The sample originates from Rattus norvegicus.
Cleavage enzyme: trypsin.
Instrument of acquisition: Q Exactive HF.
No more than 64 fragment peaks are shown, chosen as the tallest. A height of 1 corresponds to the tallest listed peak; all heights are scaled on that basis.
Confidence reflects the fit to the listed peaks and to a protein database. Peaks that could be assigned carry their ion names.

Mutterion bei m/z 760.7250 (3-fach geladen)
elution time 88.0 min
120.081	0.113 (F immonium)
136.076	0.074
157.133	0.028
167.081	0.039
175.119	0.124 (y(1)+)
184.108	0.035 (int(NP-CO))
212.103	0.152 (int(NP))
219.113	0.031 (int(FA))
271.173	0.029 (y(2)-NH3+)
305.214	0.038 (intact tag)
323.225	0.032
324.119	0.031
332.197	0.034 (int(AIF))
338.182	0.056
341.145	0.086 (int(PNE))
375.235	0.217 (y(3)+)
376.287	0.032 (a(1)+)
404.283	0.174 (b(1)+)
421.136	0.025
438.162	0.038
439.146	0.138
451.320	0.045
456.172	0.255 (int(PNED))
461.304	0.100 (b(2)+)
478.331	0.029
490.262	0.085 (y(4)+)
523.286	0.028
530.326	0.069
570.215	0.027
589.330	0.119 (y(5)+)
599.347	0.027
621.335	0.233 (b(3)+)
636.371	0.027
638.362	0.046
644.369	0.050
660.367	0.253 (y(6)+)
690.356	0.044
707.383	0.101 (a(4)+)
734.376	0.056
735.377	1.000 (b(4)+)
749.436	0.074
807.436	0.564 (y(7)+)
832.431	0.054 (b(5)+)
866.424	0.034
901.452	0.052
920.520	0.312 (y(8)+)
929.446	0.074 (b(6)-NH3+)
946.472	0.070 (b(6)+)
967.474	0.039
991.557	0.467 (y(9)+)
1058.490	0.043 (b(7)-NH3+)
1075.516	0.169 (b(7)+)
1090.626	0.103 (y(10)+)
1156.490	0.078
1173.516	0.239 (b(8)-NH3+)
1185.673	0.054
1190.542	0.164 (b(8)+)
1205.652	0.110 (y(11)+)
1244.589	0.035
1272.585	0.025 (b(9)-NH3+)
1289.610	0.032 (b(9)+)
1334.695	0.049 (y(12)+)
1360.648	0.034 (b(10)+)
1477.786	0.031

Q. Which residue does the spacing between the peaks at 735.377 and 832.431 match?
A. The interval measures 97.054 and matches proline (P), residue mass 97.053.

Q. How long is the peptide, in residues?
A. 18 residues in total.

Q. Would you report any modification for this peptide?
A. Yes, report a TMTpro tag on the N-terminus and carbamidomethylation on C3.

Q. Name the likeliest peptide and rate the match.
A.
1. (tmtpro)-VGC(cam)NPNEDVAIFAVDSLR	99%

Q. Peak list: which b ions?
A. b1, b2, b3, b4, b5, b6, b7, b8, b9 and b10.

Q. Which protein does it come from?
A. Brefeldin A-inhibited guanine nucleotide-exchange protein 1 (Arfgef1, D4A631), residues 1195 to 1212; the same sequence is also encoded elsewhere (other genes: 2).

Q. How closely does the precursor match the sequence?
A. Taking 760.7253 as the calculated m/z, the error equals -0.4 ppm.